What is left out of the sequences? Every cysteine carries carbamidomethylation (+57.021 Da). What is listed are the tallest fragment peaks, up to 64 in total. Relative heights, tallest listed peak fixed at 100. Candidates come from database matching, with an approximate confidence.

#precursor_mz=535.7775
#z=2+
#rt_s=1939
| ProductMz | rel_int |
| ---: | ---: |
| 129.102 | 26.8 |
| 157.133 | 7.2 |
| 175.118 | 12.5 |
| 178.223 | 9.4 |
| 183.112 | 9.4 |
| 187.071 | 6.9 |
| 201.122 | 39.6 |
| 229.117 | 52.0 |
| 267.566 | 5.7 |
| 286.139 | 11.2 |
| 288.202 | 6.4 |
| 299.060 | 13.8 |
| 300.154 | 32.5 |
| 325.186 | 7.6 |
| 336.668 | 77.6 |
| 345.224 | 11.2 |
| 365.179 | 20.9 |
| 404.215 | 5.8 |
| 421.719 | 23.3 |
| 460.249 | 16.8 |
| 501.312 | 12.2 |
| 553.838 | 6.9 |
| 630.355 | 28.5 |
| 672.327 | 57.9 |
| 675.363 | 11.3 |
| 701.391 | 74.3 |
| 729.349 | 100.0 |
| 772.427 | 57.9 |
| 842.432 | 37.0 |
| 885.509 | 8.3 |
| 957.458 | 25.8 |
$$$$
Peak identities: 175.118 y1 | 201.122 a2 | 229.117 b2 | 286.139 int(DLG) | 336.668 y6^2 | 345.224 y3 | 365.179 y7^2 | 421.719 y8^2 | 460.249 y4 | 672.327 y6 | 729.349 y7 | 842.432 y8 | 957.458 y9
Sequence: IDLGPDDVAR
How sure: 99%
Also possible: none
PTMs: none | Formula: C45H75N13O17 | Share of listed intensity explained: 59% | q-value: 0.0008 | Protein: Anthranilate phosphoribosyltransferase (trpD, A0R048) | Protein positions: 152-161 | Species: Mycolicibacterium smegmatis | Stretches of unproven order: P5-D6, V8-A9

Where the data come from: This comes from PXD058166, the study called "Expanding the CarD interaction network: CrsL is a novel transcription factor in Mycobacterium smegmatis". The specimen is from Mycolicibacterium smegmatis. Conditions of this sample: material: cells; genotype: wild type (untagged); time: stationary phase (24 h); medium: Middlebrook 7H9 with 0.2% glycerol and 0.05% Tween 80; extract: anti-FLAG immunoprecipitation eluate. Digestion: trypsin. The spectra come from Orbitrap Fusion Lumos, and fragmentation was by HCD.